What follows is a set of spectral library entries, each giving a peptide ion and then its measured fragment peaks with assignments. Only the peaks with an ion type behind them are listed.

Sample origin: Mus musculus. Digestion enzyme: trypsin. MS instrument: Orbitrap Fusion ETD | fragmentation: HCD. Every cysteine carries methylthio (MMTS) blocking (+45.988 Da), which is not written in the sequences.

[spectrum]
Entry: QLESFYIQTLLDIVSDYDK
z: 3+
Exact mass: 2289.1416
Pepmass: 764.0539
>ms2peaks
(120.081,100) <imm F>
(129.103,26) <y(1)-H2O>
(136.076,63) <imm Y>
(147.113,29) <y(1)>
(187.144,17) <TL-CO internal>
(197.129,26) <TL-H2O internal>
(201.124,32) <LD-CO internal>
(215.139,24) <TL internal>
(229.119,33) <LD internal>
(242.151,32) <b(2)>
(425.203,19) <y(3)>
(627.265,31) <y(5)>
(726.329,26) <y(6)>
(750.351,22) <b(6)-H2O>
(751.340,18) <b(6)-NH3>
(768.357,31) <b(6)>
(881.445,27) <b(7)>
(954.449,47) <y(8)>
(1067.531,49) <y(9)>
(1281.672,18) <y(11)>
Certainty: 0.99

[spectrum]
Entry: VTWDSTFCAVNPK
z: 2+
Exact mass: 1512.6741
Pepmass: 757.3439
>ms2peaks
(120.080,94) <imm F>
(129.102,61) <y(1)-H2O>
(130.085,37) <y(1)-NH3>
(147.112,80) <y(1)>
(159.091,100) <imm W>
(173.128,74) <a(2)>
(201.123,76) <b(2)>
(244.165,50) <y(2)>
(358.209,42) <y(3)>
(677.310,38) <y(6)>
(824.382,36) <y(7)>
(925.431,35) <y(8)>
(1012.461,69) <y(9)>
(1127.488,78) <y(10)>
(1313.568,27) <y(11)>
Certainty: 0.99

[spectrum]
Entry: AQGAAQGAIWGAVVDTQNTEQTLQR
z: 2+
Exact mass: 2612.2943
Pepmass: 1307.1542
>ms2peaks
(175.119,29) <y(1)>
(257.125,38) <b(3)>
(328.163,41) <b(4)>
(527.254,27) <b(6)>
(638.290,28) <b(8)-NH3>
(655.316,47) <b(8)>
(768.399,47) <b(9)>
(989.516,27) <y(8)>
(1218.618,62) <y(10)>
(1298.666,72) <precursor-NH3++>
(1333.652,100) <y(11)>
(1432.708,80) <y(12)>
(1531.789,37) <y(13)>
(1659.841,97) <y(15)>
(1845.924,86) <y(16)>
Certainty: 0.98